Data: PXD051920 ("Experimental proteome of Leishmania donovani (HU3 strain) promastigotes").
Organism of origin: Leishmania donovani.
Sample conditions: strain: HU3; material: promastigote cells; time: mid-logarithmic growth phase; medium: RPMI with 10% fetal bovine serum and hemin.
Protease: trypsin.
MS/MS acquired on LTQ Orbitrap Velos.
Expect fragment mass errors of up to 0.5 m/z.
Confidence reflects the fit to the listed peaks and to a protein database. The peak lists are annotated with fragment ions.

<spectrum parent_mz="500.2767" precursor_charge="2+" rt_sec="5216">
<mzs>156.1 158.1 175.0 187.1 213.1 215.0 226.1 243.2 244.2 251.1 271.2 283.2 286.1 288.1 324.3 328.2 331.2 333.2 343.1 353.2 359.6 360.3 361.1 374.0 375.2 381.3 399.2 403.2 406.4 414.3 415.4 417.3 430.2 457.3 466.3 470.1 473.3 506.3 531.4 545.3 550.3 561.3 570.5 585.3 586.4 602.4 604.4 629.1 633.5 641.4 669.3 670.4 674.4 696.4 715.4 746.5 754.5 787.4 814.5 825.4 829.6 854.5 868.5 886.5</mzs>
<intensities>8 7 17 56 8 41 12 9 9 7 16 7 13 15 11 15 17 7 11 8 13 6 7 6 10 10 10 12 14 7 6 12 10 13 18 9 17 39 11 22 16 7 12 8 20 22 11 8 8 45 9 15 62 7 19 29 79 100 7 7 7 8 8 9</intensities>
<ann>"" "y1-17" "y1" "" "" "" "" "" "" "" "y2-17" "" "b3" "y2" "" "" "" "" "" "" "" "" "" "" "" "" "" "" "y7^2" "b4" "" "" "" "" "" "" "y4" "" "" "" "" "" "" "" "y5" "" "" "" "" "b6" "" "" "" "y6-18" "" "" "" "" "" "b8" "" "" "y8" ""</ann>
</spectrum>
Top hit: MGPQLNALR
Confidence in the match: 90%
Calculated mass: 998.5331 Da | Precursor mass error: +5.7 ppm | Cleavages seen: 8 of 8 | Precursor neutral mass: 998.539 Da | Residues whose order the peaks leave open: none